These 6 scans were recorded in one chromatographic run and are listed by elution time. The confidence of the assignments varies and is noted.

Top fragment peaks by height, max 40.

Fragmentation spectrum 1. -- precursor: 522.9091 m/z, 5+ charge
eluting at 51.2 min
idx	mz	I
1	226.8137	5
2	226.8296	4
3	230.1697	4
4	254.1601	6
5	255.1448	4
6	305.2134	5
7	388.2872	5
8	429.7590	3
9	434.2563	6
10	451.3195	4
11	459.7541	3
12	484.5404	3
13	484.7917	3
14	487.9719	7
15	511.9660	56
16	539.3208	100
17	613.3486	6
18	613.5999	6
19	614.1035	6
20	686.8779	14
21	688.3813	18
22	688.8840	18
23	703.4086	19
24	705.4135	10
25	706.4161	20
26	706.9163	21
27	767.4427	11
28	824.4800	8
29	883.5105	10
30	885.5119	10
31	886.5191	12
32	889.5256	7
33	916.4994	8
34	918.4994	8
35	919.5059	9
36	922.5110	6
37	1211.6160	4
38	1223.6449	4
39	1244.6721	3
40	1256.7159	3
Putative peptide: [+304.2071]-ELEK[+304.2071]PGRDPRPEFK[+304.2071]
Conf.: 0.80
Competing matches: none of these 0.20
Neutral mass: 2609.509 Da
Peak labels:
ion	m/z
y6^2	539.3208
b8^3	511.9660
b8^2	767.4427
b10-NH3^2	885.5119
y4	824.4800
internal PR	254.1601
b1	434.2563
whole tag	305.2134
y1	451.3195

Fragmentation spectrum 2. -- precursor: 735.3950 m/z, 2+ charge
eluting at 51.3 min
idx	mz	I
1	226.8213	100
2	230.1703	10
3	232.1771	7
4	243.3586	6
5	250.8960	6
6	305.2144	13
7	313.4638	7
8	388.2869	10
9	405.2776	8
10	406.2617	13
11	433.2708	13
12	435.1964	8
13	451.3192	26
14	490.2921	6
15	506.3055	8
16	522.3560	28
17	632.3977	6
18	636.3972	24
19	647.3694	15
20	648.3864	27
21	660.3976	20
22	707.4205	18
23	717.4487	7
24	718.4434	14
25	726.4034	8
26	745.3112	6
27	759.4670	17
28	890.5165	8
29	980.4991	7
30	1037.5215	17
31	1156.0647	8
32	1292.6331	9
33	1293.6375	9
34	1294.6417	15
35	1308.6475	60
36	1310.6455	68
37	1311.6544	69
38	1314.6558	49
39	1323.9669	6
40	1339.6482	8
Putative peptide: [+304.2071]-QGGLVMQNYR
Conf.: 0.90
Error: -1.8 ppm
Neutral mass: 1468.775 Da
Residues whose order the peaks leave open: G3-L4, Q7-R10
Peak labels:
ion	m/z
b4	660.3976
y9	1037.5215
b5	759.4670
whole tag	305.2144
b1	433.2708
y3-NH3	435.1964
b6	890.5165
a1	405.2776
p-H2O^2	726.4034
y8	980.4991
b2	490.2921

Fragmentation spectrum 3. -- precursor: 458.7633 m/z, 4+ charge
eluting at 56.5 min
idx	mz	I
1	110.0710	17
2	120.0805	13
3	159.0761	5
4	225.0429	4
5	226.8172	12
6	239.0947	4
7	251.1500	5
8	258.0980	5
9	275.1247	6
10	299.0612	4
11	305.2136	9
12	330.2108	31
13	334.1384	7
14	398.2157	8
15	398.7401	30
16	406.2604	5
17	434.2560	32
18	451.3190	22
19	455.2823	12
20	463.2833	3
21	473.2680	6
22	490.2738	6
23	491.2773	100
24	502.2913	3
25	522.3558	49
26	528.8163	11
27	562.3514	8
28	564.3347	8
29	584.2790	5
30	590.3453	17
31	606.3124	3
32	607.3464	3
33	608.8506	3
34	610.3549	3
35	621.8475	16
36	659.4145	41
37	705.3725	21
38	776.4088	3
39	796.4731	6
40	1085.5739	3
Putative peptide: [+304.2071]-EGVDAFIHHAK[+304.2071]
Conf.: 0.99
Error: +0.2 ppm
Neutral mass: 1831.024 Da
Residues whose order the peaks leave open: none
Peak labels:
ion	m/z
b2	491.2773
y2	522.3558
y3	659.4145
b1	434.2560
y3^2	330.2108
y4^2	398.7401
y1	451.3190
b4	705.3725
b3	590.3453
H immonium	110.0710
y8^2	621.8475
F immonium	120.0805
y5^2	455.2823
y6^2	528.8163
whole tag	305.2136
y7^2	564.3347
a3	562.3514
internal FIH	398.2157
internal DAF	334.1384
y4	796.4731
b2-H2O	473.2680
internal HH	275.1247
internal IH	251.1500
a1	406.2604
b5	776.4088
a2	463.2833

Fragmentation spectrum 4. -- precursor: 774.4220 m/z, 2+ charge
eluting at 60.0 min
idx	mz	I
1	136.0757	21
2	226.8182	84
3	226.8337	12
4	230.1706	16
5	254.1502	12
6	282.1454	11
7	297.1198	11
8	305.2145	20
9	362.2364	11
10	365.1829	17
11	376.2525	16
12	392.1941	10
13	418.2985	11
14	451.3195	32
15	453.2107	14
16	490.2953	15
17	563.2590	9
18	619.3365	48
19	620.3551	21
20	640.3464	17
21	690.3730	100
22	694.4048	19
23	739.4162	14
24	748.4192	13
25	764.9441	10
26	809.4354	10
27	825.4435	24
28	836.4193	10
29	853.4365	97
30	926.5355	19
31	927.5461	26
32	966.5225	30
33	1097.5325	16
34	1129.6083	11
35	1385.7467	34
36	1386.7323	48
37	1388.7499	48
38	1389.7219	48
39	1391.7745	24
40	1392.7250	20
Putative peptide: [+304.2071]-GMFVDQDK[+304.2071]
Conf.: 0.90
Error: -1.0 ppm
Neutral mass: 1546.829 Da
Residues whose order the peaks leave open: M2-F3, Q6-D7
Peak labels:
ion	m/z
y1	451.3195
whole tag	305.2145
y3	694.4048
b3	640.3464
b7	1097.5325
b4	739.4162
b1	362.2364
y4	809.4354

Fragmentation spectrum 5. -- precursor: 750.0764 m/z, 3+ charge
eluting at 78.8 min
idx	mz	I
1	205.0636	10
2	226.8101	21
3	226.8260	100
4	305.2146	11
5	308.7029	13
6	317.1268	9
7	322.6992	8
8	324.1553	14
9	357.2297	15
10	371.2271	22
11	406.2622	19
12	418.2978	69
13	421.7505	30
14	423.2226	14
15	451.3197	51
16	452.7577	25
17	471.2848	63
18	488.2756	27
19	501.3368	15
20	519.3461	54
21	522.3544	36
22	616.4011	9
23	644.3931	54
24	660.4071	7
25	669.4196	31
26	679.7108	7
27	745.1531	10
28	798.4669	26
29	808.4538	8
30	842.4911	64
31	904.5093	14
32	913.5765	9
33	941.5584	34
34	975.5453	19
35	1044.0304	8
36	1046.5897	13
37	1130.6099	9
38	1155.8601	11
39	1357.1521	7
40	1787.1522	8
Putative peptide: [+304.2071]-IPEPYAAM[+15.9949]GSLEFAK[+304.2071]
Conf.: 0.99
Error: -1.5 ppm
Neutral mass: 2247.207 Da
Residues whose order the peaks leave open: P2-E3, P4-Y5, M8-L11
Peak labels:
ion	m/z
b1	418.2978
b3	644.3931
y1	451.3197
y2	522.3544
y3	669.4196
y4	798.4669
b6	975.5453
b5	904.5093
internal PEP	324.1553
b7	1046.5897
whole tag	305.2146
a3	616.4011

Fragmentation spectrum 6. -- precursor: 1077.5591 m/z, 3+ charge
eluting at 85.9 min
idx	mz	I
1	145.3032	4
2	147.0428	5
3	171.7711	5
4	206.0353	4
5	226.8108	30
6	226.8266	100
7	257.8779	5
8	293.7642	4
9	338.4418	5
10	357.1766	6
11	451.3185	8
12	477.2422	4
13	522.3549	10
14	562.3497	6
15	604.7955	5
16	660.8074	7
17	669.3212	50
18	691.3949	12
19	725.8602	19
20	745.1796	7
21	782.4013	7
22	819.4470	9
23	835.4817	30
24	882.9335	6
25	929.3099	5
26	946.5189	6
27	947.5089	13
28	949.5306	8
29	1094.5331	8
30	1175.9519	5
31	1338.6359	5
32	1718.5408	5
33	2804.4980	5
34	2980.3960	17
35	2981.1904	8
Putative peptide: [+304.2071]-SAVEQQM[+15.9949]NELLAEYLLENPTDAK[+304.2071]
Conf.: 0.90
Error: -3.7 ppm
Neutral mass: 3229.655 Da
Residues whose order the peaks leave open: S1-V3, M7-E17, P19-D21
Peak labels:
ion	m/z
y5	835.4817
b6	947.5089
b4	691.3949
y2	522.3549
b5	819.4470
y1	451.3185
y6	949.5306
internal VEQ	357.1766
b3	562.3497

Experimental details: Proteins were subjected to digestion with trypsin. Data were collected on Orbitrap Fusion Lumos.